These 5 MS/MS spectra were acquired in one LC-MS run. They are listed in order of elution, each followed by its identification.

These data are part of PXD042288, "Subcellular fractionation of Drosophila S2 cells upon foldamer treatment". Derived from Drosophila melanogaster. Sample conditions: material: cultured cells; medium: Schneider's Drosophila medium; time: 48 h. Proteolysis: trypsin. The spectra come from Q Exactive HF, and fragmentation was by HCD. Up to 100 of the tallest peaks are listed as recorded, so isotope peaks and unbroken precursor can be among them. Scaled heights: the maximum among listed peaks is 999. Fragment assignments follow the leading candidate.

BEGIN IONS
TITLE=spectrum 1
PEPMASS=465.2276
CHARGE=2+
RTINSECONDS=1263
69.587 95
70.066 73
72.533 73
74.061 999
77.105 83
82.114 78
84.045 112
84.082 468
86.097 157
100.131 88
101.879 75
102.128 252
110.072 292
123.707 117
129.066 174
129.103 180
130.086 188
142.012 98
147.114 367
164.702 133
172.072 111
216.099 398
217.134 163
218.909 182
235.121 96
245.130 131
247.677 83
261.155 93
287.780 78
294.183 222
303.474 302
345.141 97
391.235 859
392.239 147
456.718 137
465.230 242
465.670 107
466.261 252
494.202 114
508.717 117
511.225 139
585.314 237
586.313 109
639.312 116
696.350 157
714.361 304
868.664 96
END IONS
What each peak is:
74.061,a(1)
391.235,y(3)
84.082,Imm-K-NH3
216.099,b(2)
147.114,y(1)
714.361,y(6)
110.072,Imm-H
465.230,precursor++
585.314,y(5)
294.183,y(2)
130.086,y(1)-NH3
129.103,y(1)-H2O
217.134,internal PF-CO
696.350,y(6)-H2O
392.239,y(3) isotope
456.718,precursor-NH3++
245.130,internal PF
84.045,Imm-E-H2O
586.313,y(5) isotope
345.141,b(3)
235.121,internal HP
70.066,Imm-P
Putative peptide: TNEGHPFK
Est. probability: 99%

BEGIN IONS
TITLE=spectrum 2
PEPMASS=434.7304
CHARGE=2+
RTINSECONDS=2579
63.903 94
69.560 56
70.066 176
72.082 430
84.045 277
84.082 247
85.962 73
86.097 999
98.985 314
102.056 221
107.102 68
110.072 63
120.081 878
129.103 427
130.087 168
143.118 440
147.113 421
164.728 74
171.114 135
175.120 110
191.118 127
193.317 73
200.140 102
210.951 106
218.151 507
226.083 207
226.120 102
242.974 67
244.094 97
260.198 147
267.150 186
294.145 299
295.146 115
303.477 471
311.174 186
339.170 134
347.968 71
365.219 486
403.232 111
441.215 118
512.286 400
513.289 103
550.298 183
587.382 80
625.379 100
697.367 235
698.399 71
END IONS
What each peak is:
86.097,Imm-L/I
120.081,Imm-F
218.151,y(2)
365.219,y(3)
129.103,y(1)-H2O
147.113,y(1)
512.286,y(4)
84.045,Imm-E-H2O
84.082,Imm-K-NH3
102.056,a(1)
226.083,b(2)-H2O
267.150,internal FF-CO
130.087,y(1)-NH3
339.170,b(3)-H2O
295.146,internal FF
513.289,y(4) isotope
200.140,y(2)-H2O
625.379,y(5)
244.094,b(2)
Putative peptide: ENIFFAK
Est. probability: 99%

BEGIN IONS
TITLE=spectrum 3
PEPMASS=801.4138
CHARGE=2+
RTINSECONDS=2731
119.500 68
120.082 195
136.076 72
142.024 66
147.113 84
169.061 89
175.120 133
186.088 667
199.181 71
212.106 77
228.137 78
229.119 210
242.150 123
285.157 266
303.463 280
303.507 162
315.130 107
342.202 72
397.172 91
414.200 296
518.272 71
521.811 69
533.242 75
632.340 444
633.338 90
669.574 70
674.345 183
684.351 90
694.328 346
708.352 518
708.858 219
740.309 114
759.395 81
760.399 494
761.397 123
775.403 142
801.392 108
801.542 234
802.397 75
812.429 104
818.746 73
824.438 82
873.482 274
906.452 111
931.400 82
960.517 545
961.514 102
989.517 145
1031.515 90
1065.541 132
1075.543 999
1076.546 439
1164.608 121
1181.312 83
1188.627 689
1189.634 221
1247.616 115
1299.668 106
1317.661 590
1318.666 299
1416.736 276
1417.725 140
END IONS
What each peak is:
1075.543,y(10)
1188.627,y(11)
186.088,b(2)
1317.661,y(12)
960.517,y(9)
760.399,y(7)
632.340,y(6)
1076.546,y(10) isotope
1318.666,y(12) isotope
414.200,b(4)
1416.736,y(13)
873.482,y(8)
285.157,b(3)
1189.634,y(11) isotope
229.119,internal VE
175.120,y(1)
761.397,y(7) isotope
242.150,internal LQ
1299.668,y(12)-H2O
961.514,y(9) isotope
397.172,b(4)-NH3
633.338,y(6) isotope
169.061,b(2)-NH3
228.137,internal QV
342.202,internal VEI
Putative peptide: GQVEIDSLQGSELAR
Est. probability: 99%

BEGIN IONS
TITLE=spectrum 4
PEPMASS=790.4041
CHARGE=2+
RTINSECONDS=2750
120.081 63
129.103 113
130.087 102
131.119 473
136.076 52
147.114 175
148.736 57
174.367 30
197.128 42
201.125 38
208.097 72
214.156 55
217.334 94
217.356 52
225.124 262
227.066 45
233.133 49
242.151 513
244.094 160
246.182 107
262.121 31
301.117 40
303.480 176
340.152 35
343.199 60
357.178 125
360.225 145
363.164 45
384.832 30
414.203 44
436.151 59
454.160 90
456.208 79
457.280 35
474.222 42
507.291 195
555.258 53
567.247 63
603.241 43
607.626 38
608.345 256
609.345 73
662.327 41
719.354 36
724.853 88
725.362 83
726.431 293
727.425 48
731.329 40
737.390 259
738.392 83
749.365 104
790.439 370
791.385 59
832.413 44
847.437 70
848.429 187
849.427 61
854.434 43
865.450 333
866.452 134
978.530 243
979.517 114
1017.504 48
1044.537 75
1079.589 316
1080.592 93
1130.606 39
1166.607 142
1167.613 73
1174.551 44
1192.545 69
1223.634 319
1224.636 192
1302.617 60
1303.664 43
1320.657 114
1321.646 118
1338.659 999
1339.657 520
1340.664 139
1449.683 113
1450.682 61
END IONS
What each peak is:
1338.659,y(12)
1339.657,y(12) isotope
242.151,b(2)
865.450,y(7)
1223.634,y(11)
1079.589,y(9)
225.124,b(2)-NH3
737.390,y(6)
608.345,y(5)
978.530,y(8)
507.291,y(4)
1224.636,y(11) isotope
848.429,y(7)-NH3
147.114,y(1)
244.094,internal QD
360.225,y(3)
1166.607,y(10)
1340.664,y(12) 2nd isotope
866.452,y(7) isotope
357.178,b(3)
1321.646,y(12)-NH3
1320.657,y(12)-H2O
129.103,y(1)-H2O
1449.683,y(13)-NH3
246.182,y(2)
130.087,y(1)-NH3
1080.592,y(9) isotope
724.853,y(13)-H2O++
738.392,y(6) isotope
609.345,y(5) isotope
1167.613,y(10) isotope
847.437,y(7)-H2O
120.081,Imm-F
1450.682,y(13)-NH3 isotope
849.427,y(7)-NH3 isotope
343.199,y(3)-NH3
214.156,a(2)
414.203,b(4)
301.117,internal QDG
340.152,b(3)-NH3
262.121,internal FN
Putative peptide: LQDGSTLQETFNVK
Est. probability: 99%

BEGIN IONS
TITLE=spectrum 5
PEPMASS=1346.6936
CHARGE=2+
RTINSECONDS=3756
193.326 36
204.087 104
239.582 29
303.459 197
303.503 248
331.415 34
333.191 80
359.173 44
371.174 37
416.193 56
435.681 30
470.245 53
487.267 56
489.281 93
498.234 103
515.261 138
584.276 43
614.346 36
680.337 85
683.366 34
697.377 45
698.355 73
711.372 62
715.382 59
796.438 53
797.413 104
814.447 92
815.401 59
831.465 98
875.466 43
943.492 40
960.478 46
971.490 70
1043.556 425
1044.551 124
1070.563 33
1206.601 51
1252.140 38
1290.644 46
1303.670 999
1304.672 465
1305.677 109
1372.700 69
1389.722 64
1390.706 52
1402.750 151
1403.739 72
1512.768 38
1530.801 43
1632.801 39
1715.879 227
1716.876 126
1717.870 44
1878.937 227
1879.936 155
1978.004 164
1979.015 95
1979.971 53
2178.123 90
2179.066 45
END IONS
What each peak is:
1303.670,y(11)
1304.672,y(11) isotope
1043.556,y(9)
1715.879,y(15)
1878.937,y(16)
1978.004,y(17)
1879.936,y(16) isotope
1402.750,y(12)
515.261,b(5)
1716.876,y(15) isotope
1044.551,y(9) isotope
1305.677,y(11) 2nd isotope
797.413,b(8)-NH3
498.234,b(5)-NH3
831.465,y(7)
1979.015,y(17) isotope
489.281,y(4)
814.447,b(8)
2178.123,y(19)
333.191,y(2)
698.355,b(7)-NH3
1372.700,b(13)-NH3
1389.722,b(13)
715.382,b(7)
416.193,b(4)
487.267,a(5)
796.438,b(8)-H2O
1206.601,y(10)
960.478,b(9)-NH3
1290.644,b(12)
697.377,b(7)-H2O
1717.870,y(15) 2nd isotope
359.173,internal PFN
1530.801,y(13)
584.276,b(6)-H2O
1632.801,b(15)-NH3
1512.768,y(13)-H2O
Putative peptide: GPFNVSIVYGQQVPYPDQTIGVWK
Est. probability: 99%